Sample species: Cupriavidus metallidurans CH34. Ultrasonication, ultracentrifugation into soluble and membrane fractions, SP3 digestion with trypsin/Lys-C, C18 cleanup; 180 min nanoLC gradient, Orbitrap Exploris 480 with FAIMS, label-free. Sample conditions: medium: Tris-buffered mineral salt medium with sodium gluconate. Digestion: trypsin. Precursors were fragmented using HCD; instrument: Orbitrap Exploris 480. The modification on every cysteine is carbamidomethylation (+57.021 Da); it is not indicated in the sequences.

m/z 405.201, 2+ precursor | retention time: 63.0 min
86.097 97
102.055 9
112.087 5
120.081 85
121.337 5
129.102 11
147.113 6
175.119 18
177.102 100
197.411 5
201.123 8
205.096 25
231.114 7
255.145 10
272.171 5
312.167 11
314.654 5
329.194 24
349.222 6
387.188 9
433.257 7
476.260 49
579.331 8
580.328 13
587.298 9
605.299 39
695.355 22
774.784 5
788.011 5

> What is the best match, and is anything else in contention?
GFEFGPR, 0.99

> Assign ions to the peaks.
175.119 y1; 272.171 y2; 329.194 y3; 476.260 y4; 605.299 y5; 205.096 b2; 255.145 y2-NH3; 312.167 y3-NH3; 587.298 y5-H2O; 177.102 a2; 102.055 imm(E); 112.087 imm(R-NH3); 120.081 imm(F)

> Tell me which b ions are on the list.
b2.

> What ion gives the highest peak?
At m/z 177.102: a2, corresponding to the first 2 residues (GF), charge 1+, minus CO.

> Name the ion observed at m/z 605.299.
m/z 605.299 is due to y5, that is, the last 5 residues (EFGPR), charge 1+.

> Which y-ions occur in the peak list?
y1, y2, y3, y4 and y5.